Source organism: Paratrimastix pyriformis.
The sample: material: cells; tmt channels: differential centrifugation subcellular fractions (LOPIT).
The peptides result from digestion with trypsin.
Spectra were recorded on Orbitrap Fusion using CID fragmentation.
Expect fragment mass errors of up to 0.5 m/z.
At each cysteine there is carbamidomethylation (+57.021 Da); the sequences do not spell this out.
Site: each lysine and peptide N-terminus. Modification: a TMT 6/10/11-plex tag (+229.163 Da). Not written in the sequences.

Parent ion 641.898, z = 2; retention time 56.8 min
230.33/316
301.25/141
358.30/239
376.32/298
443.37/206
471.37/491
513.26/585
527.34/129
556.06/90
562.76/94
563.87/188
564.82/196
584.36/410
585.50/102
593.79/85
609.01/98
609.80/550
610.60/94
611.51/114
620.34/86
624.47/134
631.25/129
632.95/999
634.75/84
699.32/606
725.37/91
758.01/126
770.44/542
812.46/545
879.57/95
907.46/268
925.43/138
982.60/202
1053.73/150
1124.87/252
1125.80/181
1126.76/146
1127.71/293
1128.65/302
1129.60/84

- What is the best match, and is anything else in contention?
  AGIIGEHK
Estimated probability: 0.99
Other possibilities: none

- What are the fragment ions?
  b1	301.25
b2	358.30
y1	376.32
a3	443.37
b3	471.37
y2	513.26
b4	584.36
b4 M+1	585.50
precursor-H2O²⁺	632.95
y4	699.32
b6	770.44
y5	812.46
b7	907.46
y6	925.43
y7	982.60